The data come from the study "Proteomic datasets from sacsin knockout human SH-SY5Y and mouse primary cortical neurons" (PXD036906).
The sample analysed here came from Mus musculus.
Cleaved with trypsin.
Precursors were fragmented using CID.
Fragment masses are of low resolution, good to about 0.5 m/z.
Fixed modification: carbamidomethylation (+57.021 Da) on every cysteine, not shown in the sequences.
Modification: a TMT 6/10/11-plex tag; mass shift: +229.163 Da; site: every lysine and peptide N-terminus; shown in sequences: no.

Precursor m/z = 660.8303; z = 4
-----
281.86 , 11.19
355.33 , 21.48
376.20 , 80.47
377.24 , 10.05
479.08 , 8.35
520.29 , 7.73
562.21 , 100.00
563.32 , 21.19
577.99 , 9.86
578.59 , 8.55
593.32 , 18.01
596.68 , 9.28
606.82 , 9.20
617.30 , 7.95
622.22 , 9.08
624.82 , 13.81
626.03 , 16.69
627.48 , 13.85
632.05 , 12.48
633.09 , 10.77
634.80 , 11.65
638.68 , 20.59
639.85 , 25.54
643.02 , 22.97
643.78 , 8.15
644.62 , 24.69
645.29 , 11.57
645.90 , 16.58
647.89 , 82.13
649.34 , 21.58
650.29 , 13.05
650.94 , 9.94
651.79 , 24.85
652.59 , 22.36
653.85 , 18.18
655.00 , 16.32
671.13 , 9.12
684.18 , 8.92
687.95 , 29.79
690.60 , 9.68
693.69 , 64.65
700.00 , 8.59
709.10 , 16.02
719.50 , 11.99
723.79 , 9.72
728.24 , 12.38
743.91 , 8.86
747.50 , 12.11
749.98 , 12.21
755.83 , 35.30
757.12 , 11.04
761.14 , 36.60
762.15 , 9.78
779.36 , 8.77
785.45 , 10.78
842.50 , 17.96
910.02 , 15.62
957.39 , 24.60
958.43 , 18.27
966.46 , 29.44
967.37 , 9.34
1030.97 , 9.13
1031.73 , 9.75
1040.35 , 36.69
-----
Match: ESWEPVNNGSGTSEDLFWK, 99%
Modified residues: only the fixed ones
Elemental formula: C113[13C]8H176N26[15N]2O38
Calculated mass: 2639.2909 Da
Intensity explained: 42%
Precursor neutral mass: 2639.292 Da
Assignments: 562.21 = y2+; 376.20 = y1+; 693.69 = b11++; 1040.35 = b17++; 761.14 = b4+; 966.46 = b16++; 957.39 = b6+; 355.33 = y3++; 563.32 = y2+ isotope; 958.43 = b6+ isotope; 842.50 = y13++; 910.02 = b15++; 728.24 = y11++; 785.45 = y12++; 377.24 = y1+ isotope; 762.15 = b4+ isotope; 700.00 = y10++